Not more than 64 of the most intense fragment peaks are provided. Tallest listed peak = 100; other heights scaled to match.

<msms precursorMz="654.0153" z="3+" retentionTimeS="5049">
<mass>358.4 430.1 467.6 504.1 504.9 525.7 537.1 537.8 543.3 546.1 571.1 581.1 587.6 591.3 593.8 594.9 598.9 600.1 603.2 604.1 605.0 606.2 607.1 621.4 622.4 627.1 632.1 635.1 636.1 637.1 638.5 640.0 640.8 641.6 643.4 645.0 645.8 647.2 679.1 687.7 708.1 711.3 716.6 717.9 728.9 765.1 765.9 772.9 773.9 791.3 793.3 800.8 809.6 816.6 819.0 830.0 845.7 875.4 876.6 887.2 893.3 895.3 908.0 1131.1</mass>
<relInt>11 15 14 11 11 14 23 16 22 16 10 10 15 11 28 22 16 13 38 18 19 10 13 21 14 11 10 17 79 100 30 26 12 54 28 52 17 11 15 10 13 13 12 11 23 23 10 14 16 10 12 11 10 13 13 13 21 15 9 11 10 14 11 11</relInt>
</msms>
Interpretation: GLVFEDLLDQGGLVEVEK
Posterior probability: 0.99
Elemental formula: C88H142N20O30 | Backbone bonds with an ion: 7 of 17 | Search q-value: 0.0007 | Specificity: one end was not made by the enzyme
Annotated peaks:
| m/z | ion |
|---|---|
| 504.1 | y4+ |
| 537.1 | y10++ |
| 546.1 | b5+ |
| 593.8 | y11++ |
| 603.2 | y5+ |
| 604.1 | y5+ M+1 |
| 679.1 | b13++ |
| 708.1 | y13++ |
| 728.9 | b14++ |
| 793.3 | b15++ |
| 895.3 | y16++ |

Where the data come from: Untargeted LC-MS runs of samples labelled Opuntia (prickly pear cactus), in two groups coded E and EndoR that were acquired on different occasions. Cleavage enzyme: trypsin. The peptide ions were fragmented by CID. Low-resolution MS/MS; allow 0.5 m/z on fragment masses.